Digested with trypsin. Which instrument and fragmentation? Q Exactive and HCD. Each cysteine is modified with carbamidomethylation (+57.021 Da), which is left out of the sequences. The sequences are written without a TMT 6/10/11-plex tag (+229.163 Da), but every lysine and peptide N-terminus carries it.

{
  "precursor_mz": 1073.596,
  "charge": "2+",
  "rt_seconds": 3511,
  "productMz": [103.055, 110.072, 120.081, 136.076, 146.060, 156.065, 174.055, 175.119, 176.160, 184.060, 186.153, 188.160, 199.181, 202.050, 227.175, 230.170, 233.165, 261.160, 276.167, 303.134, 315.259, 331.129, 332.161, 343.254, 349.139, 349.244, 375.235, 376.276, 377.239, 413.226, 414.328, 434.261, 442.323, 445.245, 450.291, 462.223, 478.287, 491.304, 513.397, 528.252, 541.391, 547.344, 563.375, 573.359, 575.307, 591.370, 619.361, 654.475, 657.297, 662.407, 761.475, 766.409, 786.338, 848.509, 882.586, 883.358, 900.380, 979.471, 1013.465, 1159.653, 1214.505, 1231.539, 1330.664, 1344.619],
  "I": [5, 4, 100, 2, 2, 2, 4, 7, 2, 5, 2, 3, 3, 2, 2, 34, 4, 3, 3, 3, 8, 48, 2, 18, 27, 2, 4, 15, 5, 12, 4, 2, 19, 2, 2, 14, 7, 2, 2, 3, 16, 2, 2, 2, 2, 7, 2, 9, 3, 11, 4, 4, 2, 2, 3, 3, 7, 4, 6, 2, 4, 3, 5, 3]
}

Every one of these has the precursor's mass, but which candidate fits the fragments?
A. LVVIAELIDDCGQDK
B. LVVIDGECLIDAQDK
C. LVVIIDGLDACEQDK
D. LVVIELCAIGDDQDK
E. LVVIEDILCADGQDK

C. Counting the matched b and y ions gives 7 for A, 7 for B, 9 for C, 7 for D and 7 for E.

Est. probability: 99%
Assignments: 230.170 cleaved tag, 442.323 b2, 343.254 b1, 541.391 b3, 376.276 y1, 654.475 b4, 315.259 a1, 414.328 a2, 979.471 y6, 882.586 b6, 619.361 y3, 513.397 a3, 491.304 y2